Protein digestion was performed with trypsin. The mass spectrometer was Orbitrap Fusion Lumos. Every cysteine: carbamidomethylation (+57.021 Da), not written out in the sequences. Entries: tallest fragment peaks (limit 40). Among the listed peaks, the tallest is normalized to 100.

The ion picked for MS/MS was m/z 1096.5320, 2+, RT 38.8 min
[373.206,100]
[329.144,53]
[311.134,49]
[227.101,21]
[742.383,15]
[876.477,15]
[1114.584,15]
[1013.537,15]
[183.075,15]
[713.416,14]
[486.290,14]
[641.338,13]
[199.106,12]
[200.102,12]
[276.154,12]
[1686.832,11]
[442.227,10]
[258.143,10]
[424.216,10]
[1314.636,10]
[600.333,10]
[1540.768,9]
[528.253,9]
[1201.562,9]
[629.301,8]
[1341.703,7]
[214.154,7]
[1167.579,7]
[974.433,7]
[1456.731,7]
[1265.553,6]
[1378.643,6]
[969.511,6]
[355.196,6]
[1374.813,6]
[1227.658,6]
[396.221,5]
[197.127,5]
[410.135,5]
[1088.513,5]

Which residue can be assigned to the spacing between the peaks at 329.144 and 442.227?
A residue mass of 113.084, that of leucine or isoleucine (L/I), matches the observed gap of 113.083.

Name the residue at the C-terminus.
Lysine (K)

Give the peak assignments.
276.154,y2
373.206,y3
486.290,y4
600.333,y5
713.416,y6
876.477,y7
1013.537,y8
1114.584,y9
1227.658,y10
1341.703,y11
1456.731,y12
329.144,b3
442.227,b4
258.143,y2-H2O
355.196,y3-H2O
1686.832,y14-CH4SO
183.075,b2-H2O
311.134,b3-H2O
424.216,b4-H2O
199.106,internal PE-CO
200.102,internal AQ
227.101,internal PE
410.135,internal FM(ox)D
528.253,internal HYLN

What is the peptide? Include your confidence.
* EAQIFM(ox)DNLTHYLNLPEK [firm]

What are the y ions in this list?
y2, y3, y4, y5, y6, y7, y8, y9, y10, y11 and y12.

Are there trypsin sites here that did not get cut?
Count: 0.